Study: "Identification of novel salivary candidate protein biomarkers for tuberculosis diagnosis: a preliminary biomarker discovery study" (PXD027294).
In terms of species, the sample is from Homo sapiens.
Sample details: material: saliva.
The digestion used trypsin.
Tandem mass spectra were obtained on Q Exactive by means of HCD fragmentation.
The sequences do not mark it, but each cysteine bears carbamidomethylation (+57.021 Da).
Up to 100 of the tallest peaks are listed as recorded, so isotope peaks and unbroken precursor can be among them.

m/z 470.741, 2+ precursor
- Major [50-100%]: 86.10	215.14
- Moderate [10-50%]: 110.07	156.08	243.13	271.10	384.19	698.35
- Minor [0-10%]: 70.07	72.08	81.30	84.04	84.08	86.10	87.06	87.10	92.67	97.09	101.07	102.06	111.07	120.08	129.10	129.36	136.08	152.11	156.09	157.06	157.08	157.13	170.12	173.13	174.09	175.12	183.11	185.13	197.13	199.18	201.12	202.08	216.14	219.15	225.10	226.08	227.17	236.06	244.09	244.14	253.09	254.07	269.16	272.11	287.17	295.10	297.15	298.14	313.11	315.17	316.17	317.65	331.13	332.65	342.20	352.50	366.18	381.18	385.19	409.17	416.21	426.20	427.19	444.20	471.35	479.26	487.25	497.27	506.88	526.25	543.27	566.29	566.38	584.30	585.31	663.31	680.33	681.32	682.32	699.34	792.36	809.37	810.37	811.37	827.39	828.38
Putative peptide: LENSLLDH
Estimated confidence: confident, 99%
Mods: none; Molecular formula: C40H65N11O15; Monoisotopic mass: 939.4662 Da; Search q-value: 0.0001; Species: Homo sapiens; Neutral mass: 939.467 Da; Peptide ends: one end was not made by the enzyme; Order not fixed by the main ion series: none
Peak identities: immonium E-H2O 84.04, immonium L/I 86.10, immonium N 87.06, immonium L/I M+1 87.10, immonium E 102.06, immonium H 110.07, immonium H M+1 111.07, y1 156.08, y1 M+1 157.08, int SL-CO 173.13, int NS-CO 174.09, int SL-H2O 183.11, int LL-CO 199.18, int SL 201.12, int NS 202.08, a2 215.14, a2 M+1 216.14, int EN-H2O 226.08, int LL 227.17, b2 243.13, int EN 244.09, b2 M+1 244.14, y2-H2O 253.09, y2 271.10, y2 M+1 272.11, int NSL-H2O 297.15, int ENS-H2O 313.11, int NSL 315.17, int NSL M+1 316.17, int ENS 331.13, int LLD 342.20, y3-H2O 366.18, y3 384.19, y3 M+1 385.19, a4 416.21, b4-H2O 426.20, b4 444.20, y4-H2O 479.26, y4 497.27, y5-H2O 566.29, y5 584.30, y5 M+1 585.31, y6-NH3 681.32, y6-NH3 M+1 682.32, y6 698.35, y6 M+1 699.34, y7-H2O 809.37, y7-NH3 810.37, y7-NH3 M+1 811.37, y7 827.39